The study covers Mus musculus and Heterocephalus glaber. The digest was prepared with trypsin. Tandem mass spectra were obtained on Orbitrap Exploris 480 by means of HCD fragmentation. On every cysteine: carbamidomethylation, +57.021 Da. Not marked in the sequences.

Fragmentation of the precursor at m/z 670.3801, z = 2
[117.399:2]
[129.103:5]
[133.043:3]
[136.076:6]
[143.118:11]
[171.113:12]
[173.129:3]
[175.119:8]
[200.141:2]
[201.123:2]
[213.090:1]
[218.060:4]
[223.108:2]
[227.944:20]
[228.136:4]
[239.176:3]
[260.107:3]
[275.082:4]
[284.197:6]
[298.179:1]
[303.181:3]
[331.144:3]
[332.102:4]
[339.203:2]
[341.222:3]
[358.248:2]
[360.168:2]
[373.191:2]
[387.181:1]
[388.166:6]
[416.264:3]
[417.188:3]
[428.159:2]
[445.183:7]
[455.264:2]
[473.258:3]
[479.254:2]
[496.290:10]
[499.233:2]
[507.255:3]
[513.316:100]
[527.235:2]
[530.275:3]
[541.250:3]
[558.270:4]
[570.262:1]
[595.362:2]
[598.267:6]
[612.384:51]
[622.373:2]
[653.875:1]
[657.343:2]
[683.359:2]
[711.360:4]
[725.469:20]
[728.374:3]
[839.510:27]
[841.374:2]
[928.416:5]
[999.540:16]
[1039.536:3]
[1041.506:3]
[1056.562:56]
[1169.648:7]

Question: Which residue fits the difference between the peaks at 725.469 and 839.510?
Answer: Gap of 114.041 observed, consistent with residue mass 114.043 for asparagine (N).

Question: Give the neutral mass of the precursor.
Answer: The value is 1338.746 Da, the product of (m/z − 1.00728) and 2.

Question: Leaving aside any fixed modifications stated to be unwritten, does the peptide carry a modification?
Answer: Nope.

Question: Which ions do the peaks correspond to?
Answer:
175.119 y1
303.181 y2
416.264 y3
513.316 y4
612.384 y5
725.469 y6
839.510 y7
999.540 y8
1056.562 y9
1169.648 y10
171.113 b2
284.197 b3
341.222 b4
728.374 b7
496.290 y4-NH3
595.362 y5-NH3
1039.536 y9-NH3
598.267 b6-NH3
143.118 a2
200.141 int NI-CO
218.060 int GC
228.136 int NI
275.082 int CN
331.144 int LGC
332.102 int GCN
339.203 int PLQ
388.166 int CNI
133.043 Imm-C(cam)

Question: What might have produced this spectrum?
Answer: {"GLLGCNIVPLQR": 0.99}

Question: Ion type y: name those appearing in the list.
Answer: y1, y2, y3, y4, y5, y6, y7, y8, y9 and y10.

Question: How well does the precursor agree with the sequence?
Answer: The deviation from the calculated m/z of 670.3794 is +1.1 ppm.

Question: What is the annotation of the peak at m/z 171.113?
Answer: m/z 171.113: b2, the first 2 residues (GL), charge 1+.